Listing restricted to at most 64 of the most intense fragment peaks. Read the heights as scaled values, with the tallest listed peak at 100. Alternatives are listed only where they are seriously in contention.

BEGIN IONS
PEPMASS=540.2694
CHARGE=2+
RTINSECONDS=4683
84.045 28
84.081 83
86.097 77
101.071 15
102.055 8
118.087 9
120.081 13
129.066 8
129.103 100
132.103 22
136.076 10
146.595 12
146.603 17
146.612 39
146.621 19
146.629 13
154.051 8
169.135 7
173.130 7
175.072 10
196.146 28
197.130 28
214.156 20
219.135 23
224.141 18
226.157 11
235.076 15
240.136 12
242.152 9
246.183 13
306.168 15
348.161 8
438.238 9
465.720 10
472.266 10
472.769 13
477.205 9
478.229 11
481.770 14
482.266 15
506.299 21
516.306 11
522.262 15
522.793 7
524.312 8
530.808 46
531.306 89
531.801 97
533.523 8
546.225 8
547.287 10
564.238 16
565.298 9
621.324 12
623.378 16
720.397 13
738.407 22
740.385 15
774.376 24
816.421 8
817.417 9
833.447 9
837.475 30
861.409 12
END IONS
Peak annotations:
- Imm-E-18, 84.045
- Imm-L/I, 86.097
- Imm-E, 102.055
- y1, 132.103
- y2, 219.135
- b2, 235.076
- y3, 306.168
- b3, 348.161
- b4, 477.205
- y5, 516.306
- b5-18, 546.225
- b5, 564.238
- b7, 774.376
- b8, 861.409
Plausible peptides:
#1 SM(+15.99)LESPISSL | 0.99
Modifications: oxidation on M2
Molecular formula: C45H78N10O18S
Monoisotopic mass: 1078.5216 Da
Precursor error: +2.4 ppm
Backbone bonds with an ion: 7 of 9
Protein match: Cytoplasmic dynein 2 heavy chain 1 (DYNC2H1, Q8NCM8)
Protein's organism: Homo sapiens
Observed mass: 1078.524 Da
Residues whose order the peaks leave open: S1-M2, P6-I7

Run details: Species of origin: Homo sapiens. Sample details: run type: fraction series; strain: SK-N-MC expressing HLA-A*02:01; material: cells; health: Ewing sarcoma; treatment: interferon gamma; dose: 100 IU/mL; time: 24 h; extract: HLA class I peptides (bb7.2 immunoprecipitation); fraction: 5. Protease digestion: not performed. The mass spectrometer used was Orbitrap Fusion, with HCD as the fragmentation method.